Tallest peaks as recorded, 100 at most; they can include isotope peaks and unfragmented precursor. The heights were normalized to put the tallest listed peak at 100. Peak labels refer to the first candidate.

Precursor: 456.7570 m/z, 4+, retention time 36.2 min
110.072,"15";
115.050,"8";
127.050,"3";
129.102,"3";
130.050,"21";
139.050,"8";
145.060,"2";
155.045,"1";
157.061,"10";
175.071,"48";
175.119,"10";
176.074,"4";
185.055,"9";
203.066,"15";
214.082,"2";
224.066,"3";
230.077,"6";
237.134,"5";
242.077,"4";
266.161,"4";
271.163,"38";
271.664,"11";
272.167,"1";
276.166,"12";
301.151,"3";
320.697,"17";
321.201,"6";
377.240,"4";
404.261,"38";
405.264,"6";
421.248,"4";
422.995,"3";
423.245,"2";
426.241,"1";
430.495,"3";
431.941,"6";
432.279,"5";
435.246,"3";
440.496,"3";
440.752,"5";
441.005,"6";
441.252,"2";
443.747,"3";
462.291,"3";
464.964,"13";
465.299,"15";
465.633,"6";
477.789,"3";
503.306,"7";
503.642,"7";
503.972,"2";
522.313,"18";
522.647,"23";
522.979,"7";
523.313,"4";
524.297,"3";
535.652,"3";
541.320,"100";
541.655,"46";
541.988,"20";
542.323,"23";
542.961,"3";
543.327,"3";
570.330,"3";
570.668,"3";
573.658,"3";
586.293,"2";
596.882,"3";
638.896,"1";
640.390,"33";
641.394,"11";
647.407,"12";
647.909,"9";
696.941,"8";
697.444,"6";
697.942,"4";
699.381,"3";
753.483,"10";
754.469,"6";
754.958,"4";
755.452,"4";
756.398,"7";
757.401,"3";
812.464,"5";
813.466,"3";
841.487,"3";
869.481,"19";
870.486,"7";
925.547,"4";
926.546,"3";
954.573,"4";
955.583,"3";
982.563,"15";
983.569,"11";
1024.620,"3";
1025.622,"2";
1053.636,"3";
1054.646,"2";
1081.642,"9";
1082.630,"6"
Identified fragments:
175.12  y1
276.17  y2
404.26  y3
541.32  y4
271.16  y4++
640.39  y5
320.70  y5++
377.24  y6++
462.29  y8++
596.88  y10++
647.41  y11++
431.94  y11+++
696.94  y12++
464.96  y12+++
503.31  y13+++
522.31  y14+++
570.33  y16+++
203.07  b2
524.30  y4-NH3
638.90  y11-NH3++
185.06  b2-H2O
242.08  b3-H2O
175.07  a2
115.05  internal GG
127.05  internal SG-H2O
145.06  internal SG
230.08  internal GGD
237.13  internal VH
266.16  internal HK
110.07  imm. H
176.07  a2 13C
271.66  y4++ 13C
272.17  y4++ 13C2
321.20  y5++ 13C
405.26  y3 13C
432.28  y11+++ 13C
465.30  y12+++ 13C
465.63  y12+++ 13C2
503.64  y13+++ 13C
503.97  y13+++ 13C2
522.65  y14+++ 13C
522.98  y14+++ 13C2
523.31  y14+++ 13C3
542.32  y4 13C
543.33  y4 13C2
570.67  y16+++ 13C
641.39  y5 13C
647.91  y11++ 13C
697.44  y12++ 13C
697.94  y12++ 13C2
First choice: DSGGDVTRIGLIVHKTR (almost certain, 99%)
PTMs: none
Elemental formula: C77H134N26O25
Calculated monoisotopic mass: 1823.0013 Da
Precursor mass error: -1.3 ppm
Intensity explained: 67%
Cleavages seen: 14 of 16
Species: Homo sapiens
Observed mass: 1822.999 Da
Order taken from the database: R8-I9, G10-L11

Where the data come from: Biological source: Homo sapiens. Digested with trypsin. Spectra were acquired by HCD fragmentation.